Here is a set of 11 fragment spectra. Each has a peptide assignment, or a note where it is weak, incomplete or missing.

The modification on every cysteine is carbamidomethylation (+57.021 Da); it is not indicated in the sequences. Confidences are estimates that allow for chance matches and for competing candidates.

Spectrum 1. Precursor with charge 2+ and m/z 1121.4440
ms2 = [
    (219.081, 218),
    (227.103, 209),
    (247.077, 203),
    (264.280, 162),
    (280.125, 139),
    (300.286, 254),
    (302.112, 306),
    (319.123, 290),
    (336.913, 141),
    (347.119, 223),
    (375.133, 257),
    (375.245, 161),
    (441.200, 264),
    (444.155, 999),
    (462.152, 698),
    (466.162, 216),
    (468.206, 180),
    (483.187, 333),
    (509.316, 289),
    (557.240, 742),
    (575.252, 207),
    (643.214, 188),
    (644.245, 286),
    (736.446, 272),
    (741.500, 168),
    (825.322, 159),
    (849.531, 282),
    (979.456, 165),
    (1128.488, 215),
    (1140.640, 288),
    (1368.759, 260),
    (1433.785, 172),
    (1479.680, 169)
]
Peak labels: 483.187 y3 +WDY, 643.214 y4 +C, 247.077 b2 +DM, 375.133 b3 +Q, 575.252 b5 +SI, 825.322 y6-H3PO4, 444.155 b4-H2O, 557.240 b5-H2O, 1128.488 b10-NH3, 219.081 a2
Candidate sequences:
  DMQSIQNSLQSSS[Phospho]LCWDY: speculative, 25%
  DMQSIQNS[Phospho]LQSSSLCWDY: speculative, 25%
  DMQSIQNSLQS[Phospho]SSLCWDY: speculative, 20%
  DMQSIQNSLQSS[Phospho]SLCWDY: speculative, 15%

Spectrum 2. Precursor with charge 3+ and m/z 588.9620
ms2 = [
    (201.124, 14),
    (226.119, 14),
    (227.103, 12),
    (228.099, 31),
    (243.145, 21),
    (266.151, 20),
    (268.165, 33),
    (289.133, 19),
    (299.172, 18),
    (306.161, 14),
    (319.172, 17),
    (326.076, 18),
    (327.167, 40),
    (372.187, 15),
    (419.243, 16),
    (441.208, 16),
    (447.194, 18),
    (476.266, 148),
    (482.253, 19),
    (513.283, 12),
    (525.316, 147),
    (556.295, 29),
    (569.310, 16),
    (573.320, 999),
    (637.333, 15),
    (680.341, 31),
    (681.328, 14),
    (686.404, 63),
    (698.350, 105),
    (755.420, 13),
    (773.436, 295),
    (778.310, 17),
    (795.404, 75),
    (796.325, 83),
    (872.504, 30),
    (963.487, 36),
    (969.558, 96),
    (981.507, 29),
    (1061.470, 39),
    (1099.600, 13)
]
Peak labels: 306.161 y2 +MR, 419.243 y3 +I, 476.266 y4 +G, 573.320 y5 +P, 686.404 y6 +L, 773.436 y7 +S, 872.504 y8 +V, 969.558 y9 +P, 326.076 b3 +S[Phospho]AS, 796.325 b7, 447.194 b8++ +P, 289.133 y2-NH3, 755.420 y7-H2O, 228.099 b3-H3PO4, 327.167 b4-H3PO4, 441.208 b5-H3PO4, 569.310 b6-H3PO4, 698.350 b7-H3PO4, 778.310 b7-H2O, 795.404 b8-H3PO4, 981.507 b10-H3PO4, 1061.470 b10-H2O, 201.124 int SL, 227.103 int EP, 243.145 int NK, 268.165 int LPG, 372.187 int NKE
Candidate sequences:
  S[Phospho]ASVNKEPVSLPGIMR: tentative, 50%
  SAS[Phospho]VNKEPVSLPGIMR: tentative, 45%

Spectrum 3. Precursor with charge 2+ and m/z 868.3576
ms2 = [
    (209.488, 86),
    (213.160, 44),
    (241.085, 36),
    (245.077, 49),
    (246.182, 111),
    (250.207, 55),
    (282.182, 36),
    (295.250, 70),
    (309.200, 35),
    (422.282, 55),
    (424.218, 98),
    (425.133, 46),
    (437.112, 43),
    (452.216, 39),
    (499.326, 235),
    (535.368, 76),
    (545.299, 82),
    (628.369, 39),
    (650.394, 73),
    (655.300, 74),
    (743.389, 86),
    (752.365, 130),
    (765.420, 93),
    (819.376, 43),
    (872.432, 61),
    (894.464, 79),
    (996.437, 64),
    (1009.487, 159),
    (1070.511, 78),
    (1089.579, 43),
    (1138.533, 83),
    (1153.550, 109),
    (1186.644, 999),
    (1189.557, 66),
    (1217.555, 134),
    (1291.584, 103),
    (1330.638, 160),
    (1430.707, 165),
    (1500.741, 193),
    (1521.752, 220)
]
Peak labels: 246.182 y2 +VK, 499.326 y5 +PGV, 628.369 y6 +E, 743.389 y7 +D, 872.432 y8 +E, 1189.557 y11 +TSE, 213.160 b2 +VL, 1070.511 y10-H2O, 282.182 b3-H3PO4, 819.376 precursor-H3PO4++
Candidate sequences:
  VLS[Phospho]S[Phospho]TSEEDEPGVVK: tentative, 50%
  VLS[Phospho]STS[Phospho]EEDEPGVVK: speculative, 25%
  VLSS[Phospho]TS[Phospho]EEDEPGVVK: speculative, 10%
  VLSST[Phospho]S[Phospho]EEDEPGVVK: speculative, 5%

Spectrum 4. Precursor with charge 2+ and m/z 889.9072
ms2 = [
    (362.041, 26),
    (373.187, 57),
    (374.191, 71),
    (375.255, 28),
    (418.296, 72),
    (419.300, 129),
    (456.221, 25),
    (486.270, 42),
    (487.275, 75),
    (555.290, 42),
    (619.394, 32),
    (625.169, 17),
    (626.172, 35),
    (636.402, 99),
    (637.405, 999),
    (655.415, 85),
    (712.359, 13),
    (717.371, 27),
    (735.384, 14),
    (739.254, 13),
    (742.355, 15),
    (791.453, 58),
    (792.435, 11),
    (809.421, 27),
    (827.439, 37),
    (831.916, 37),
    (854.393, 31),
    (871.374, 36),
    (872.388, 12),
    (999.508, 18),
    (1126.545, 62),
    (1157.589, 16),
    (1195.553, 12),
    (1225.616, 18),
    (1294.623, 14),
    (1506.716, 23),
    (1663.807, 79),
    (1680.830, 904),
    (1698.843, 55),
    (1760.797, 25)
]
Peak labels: 486.270 y4, 827.439 y7 +INN, 1126.545 y10 +PSD, 1225.616 y11 +V, 809.421 y7-H2O, 1294.623 y12-H3PO4, 456.221 b4-H3PO4, 555.290 b5-H3PO4, 854.393 b8-H3PO4, 1195.553 b11-H3PO4, 1506.716 b14-H3PO4
Candidate sequences:
  RTES[Phospho]VPSDINNPVDR: fair, 80%
  RT[Phospho]ESVPSDINNPVDR: speculative, 10%

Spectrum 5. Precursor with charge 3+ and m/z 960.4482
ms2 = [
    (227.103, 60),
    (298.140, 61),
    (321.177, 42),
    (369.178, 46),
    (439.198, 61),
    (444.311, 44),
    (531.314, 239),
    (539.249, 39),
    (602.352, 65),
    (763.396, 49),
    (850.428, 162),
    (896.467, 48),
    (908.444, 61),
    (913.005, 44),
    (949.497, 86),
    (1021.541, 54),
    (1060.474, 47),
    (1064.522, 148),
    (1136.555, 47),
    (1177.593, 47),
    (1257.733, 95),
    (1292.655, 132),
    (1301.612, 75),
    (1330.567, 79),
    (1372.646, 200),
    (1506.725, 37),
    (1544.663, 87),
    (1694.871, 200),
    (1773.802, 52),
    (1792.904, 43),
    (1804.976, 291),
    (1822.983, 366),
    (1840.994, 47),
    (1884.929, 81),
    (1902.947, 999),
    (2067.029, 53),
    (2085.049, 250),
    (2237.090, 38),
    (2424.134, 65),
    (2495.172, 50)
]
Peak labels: 763.396 y7, 850.428 y8 +S, 949.497 y9 +V, 1064.522 y10 +D, 1506.725 y14, 2085.049 y19, 2067.029 y19-H2O, 298.140 int PEA, 369.178 int PEAA
Candidate sequences:
  AS[Phospho]PEAASTPRDPIDVDLDVSNTTTAQK: tentative, 40%
  ASPEAAST[Phospho]PRDPIDVDLDVSNTTTAQK: speculative, 30%
  ASPEAAS[Phospho]TPRDPIDVDLDVSNTTTAQK: speculative, 20%

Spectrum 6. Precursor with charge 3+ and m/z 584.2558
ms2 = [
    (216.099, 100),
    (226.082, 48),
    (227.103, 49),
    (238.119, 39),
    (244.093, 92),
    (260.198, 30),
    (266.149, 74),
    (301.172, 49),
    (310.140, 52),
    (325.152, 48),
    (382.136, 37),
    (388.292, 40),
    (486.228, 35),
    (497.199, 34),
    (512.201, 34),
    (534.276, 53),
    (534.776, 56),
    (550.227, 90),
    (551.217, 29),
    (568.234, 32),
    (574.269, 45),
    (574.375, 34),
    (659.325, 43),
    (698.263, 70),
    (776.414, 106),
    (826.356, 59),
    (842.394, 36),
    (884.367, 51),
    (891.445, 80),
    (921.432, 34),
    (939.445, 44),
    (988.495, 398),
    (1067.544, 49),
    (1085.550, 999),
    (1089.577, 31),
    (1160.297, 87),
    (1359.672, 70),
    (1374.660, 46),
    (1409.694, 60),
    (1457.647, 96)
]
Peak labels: 260.198 y2 +LK, 388.292 y3 +K, 776.414 y7, 891.445 y8 +D, 988.495 y9 +P, 1085.550 y10 +P, 244.093 b2 +NE, 1067.544 y10-H2O, 534.276 y10-H2O++, 1409.694 y14-H3PO4, 226.082 b2-H2O, 497.199 b5-H3PO4, 568.234 b6-H3PO4, 216.099 a2, 266.149 int PAP, 310.140 int PPD, 512.201 int PPDSD, 534.776 y10-H2O++ isotope
Candidate sequences:
  NESS[Phospho]PAPPDSDADKLK: fair, 80%
  NES[Phospho]SPAPPDSDADKLK: speculative, 15%

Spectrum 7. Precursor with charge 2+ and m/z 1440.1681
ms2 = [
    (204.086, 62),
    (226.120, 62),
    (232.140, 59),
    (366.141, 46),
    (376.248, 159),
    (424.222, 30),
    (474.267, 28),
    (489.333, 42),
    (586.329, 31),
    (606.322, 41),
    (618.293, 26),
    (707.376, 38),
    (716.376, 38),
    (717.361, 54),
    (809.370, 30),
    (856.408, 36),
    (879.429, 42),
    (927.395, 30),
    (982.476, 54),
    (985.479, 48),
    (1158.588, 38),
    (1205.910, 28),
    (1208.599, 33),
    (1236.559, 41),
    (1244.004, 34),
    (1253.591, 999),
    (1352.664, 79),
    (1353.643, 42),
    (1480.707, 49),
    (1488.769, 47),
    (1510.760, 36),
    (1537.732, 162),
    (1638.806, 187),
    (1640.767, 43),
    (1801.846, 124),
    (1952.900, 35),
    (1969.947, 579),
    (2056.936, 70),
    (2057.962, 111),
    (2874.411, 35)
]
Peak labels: 232.140 y2 +GR, 474.267 y4 +LE, 716.376 y6 +NQ, 879.429 y7 +Y, 1253.591 y10 +PYN, 1352.664 y11 +V, 1480.707 y12 +Q, 1537.732 y13 +G, 1638.806 y14 +T, 1801.846 y15 +Y, 1969.947 y17 +PA, 985.479 y17++, 1236.559 y10-NH3, 1952.900 y17-NH3
Candidate sequences:
  TSSISGPLS[Phospho]PAYTGQVPYNYNQLEGR: speculative, 30%
  TSSIS[Phospho]GPLSPAYTGQVPYNYNQLEGR: speculative, 25%
  TSS[Phospho]ISGPLSPAYTGQVPYNYNQLEGR: speculative, 15%
  T[Phospho]SSISGPLSPAYTGQVPYNYNQLEGR: speculative, 10%

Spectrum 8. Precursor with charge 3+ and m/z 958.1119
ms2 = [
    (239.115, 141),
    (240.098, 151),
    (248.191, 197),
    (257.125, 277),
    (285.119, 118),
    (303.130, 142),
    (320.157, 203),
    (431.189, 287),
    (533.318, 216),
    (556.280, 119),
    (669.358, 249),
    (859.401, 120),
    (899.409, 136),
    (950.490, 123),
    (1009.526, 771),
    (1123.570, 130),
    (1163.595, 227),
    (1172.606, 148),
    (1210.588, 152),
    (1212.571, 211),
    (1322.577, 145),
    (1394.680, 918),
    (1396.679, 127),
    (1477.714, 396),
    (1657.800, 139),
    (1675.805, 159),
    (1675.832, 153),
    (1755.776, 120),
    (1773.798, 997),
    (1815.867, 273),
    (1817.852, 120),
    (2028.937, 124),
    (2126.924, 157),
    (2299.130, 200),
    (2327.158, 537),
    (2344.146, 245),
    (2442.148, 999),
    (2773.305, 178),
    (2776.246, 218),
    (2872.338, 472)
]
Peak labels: 1009.526 y9, 1123.570 y10 +N, 1210.588 y11 +S, 1394.680 y13 +PS, 1773.798 y16 +PTT[Phospho], 2442.148 y23, 303.130 b3 +SSQ, 431.189 b4 +Q, 1675.805 y16-H3PO4, 1755.776 y16-H2O, 1212.571 y23-H2O++, 285.119 b3-H2O, 2872.338 precursor, 239.115 int HT, 257.125 int QQ
Candidate sequences:
  SSQQPAASTQLPTT[Phospho]PSSNPSGLNQHTR: good, 85%

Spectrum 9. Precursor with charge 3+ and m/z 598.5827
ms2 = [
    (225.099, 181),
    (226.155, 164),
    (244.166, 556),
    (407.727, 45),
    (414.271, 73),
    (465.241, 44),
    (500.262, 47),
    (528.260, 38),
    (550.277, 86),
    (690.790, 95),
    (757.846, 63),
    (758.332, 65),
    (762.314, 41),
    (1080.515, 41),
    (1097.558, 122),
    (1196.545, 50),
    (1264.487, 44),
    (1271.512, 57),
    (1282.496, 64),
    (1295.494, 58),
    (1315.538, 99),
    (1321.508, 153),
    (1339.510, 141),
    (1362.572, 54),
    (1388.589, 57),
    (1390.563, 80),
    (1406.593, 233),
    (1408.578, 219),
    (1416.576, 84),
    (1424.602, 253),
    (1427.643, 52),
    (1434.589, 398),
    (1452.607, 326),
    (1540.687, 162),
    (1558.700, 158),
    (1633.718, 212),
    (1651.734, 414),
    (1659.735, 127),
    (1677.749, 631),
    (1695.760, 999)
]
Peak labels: 244.166 y2 +PK, 414.271 y4 +GL, 407.727 y7++ +RED, 465.241 y8++ +D, 225.099 b2 +HS, 226.155 y2-H2O, 550.277 y10-H3PO4++, 1558.700 y14-H3PO4, 1282.496 b11-H3PO4, 1339.510 b12-H3PO4, 1452.607 b13-H3PO4
Candidate sequences:
  HSENETS[Phospho]DREDGLPK: fair, 65%
  HSENET[Phospho]SDREDGLPK: speculative, 30%

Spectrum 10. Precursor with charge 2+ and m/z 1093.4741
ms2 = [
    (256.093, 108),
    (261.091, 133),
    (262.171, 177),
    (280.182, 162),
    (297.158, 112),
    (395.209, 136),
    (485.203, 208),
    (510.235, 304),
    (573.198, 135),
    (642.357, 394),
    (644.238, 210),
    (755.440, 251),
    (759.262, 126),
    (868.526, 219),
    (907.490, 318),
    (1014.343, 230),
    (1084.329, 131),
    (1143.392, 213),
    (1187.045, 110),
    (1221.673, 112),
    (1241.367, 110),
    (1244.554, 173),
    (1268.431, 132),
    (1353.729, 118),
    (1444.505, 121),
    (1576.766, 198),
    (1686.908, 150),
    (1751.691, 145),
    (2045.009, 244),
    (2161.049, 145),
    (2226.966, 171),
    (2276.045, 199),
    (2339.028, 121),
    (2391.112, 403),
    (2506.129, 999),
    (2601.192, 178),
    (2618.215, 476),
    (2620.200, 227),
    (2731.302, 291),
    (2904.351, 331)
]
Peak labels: 485.203 y4, 907.490 y8, 297.158 b3-H3PO4
Candidate sequences:
  INS[Phospho]VGSTASSS[Phospho]QPLLVHDDV: speculative, 10%
  INSVGS[Phospho]TASSS[Phospho]QPLLVHDDV: speculative, 5%
  INS[Phospho]VGSTASS[Phospho]SQPLLVHDDV: speculative, 5%
  INSVGSTAS[Phospho]SS[Phospho]QPLLVHDDV: speculative, 5%

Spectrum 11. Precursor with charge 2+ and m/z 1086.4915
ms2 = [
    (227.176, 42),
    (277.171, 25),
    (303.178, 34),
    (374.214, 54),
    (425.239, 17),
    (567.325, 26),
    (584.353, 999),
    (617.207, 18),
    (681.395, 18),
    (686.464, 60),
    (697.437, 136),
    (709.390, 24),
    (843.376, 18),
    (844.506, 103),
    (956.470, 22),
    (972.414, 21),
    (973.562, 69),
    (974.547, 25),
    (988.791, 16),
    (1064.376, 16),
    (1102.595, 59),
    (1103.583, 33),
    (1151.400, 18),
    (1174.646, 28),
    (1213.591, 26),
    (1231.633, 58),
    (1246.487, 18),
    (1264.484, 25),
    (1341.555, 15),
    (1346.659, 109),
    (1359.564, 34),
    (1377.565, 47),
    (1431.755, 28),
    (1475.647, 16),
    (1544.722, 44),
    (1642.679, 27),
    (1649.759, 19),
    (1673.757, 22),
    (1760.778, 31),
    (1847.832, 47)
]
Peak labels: 303.178 y2 +QR, 374.214 y3 +A, 584.353 y5 +PL, 697.437 y6 +I, 844.506 y7 +F, 1102.595 y9 +EE, 1231.633 y10 +E, 1346.659 y11 +D, 227.176 b2 +LL, 567.325 y5-NH3, 1544.722 y13-H3PO4, 1673.757 y14-H3PO4, 1847.832 y16-H3PO4, 843.376 b8-H3PO4, 972.414 b9-H3PO4, 1377.565 b12-H3PO4
Candidate sequences:
  LLSSES[Phospho]EDEEEFIPLAQR: good, 95%

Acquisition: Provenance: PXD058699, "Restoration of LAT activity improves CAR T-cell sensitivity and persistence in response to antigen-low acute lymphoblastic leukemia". Origin (species): Homo sapiens. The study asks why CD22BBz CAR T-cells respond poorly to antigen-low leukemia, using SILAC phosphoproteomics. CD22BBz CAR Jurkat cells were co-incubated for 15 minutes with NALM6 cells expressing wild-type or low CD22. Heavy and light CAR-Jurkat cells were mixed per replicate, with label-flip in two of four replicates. Digestion of the proteins employed trypsin. Data were collected on Q Exactive HF-X. Fragments with a clear isotope pattern were recalculated as singly charged ions.